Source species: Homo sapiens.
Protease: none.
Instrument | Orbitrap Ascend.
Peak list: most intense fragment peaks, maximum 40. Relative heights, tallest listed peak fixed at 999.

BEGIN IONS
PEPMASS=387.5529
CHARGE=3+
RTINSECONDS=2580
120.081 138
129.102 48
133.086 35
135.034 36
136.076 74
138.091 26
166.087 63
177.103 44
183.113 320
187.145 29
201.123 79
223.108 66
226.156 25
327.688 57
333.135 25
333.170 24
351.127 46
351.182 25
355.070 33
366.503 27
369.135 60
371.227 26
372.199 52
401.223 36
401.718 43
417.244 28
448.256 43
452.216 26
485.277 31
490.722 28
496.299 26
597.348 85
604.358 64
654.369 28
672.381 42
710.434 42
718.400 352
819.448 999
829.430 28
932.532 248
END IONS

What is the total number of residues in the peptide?
Its length is 10 residues.

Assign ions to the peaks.
166.087 (y1); 223.108 (y2); 448.256 (y4); 604.358 (y5); 718.400 (y6); 819.448 (y7); 932.532 (y8); 401.223 (y7-H2O 2+); 401.718 (y7-NH3 2+); 201.123 (a2); 226.156 (internal PK); 372.199 (internal TNR); 496.299 (internal NRPK); 120.081 (imm F)

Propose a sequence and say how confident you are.
EVITNRPKGF - very high, 99%

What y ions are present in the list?
y1, y2, y4, y5, y6, y7 and y8.

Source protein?
A-kinase anchor protein 9 (AKAP9, Q99996), residues 3753 to 3762.